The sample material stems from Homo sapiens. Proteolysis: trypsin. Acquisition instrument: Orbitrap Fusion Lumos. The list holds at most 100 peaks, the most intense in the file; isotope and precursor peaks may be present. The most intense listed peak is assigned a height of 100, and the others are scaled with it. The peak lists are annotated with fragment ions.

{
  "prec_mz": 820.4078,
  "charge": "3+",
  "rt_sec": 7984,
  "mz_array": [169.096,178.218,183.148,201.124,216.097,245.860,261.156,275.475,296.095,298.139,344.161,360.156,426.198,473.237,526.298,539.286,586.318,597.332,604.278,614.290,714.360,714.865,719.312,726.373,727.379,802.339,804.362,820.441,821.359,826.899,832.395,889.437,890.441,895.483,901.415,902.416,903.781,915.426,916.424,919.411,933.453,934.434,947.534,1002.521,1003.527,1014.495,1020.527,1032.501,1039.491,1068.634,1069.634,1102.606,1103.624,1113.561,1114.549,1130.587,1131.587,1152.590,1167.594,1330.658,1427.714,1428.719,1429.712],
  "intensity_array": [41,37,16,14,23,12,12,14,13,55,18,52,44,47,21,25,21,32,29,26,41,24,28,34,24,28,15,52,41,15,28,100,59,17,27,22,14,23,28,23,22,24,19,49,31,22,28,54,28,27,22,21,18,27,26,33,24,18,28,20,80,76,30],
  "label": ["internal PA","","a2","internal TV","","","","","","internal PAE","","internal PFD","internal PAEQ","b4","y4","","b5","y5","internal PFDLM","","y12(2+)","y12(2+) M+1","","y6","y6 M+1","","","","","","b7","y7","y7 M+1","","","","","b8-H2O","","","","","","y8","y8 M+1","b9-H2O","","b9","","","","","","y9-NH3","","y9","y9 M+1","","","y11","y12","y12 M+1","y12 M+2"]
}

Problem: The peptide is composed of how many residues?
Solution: A total of 21 residues.

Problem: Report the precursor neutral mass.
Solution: Neutral mass: 2458.202 Da; formula: (m/z − 1.00728) × 3.

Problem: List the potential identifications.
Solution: IPFDLMDTVPAEQLYEAHLEK [98%]

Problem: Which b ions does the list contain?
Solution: b4, b5, b7 and b9.

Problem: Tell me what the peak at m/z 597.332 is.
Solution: The signal at m/z 597.332 is annotated y5: the last 5 residues (AHLEK), charge 1+.

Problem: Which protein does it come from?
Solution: Rho GTPase-activating protein 35 (ARHGAP35, Q9NRY4), residues 402 to 422.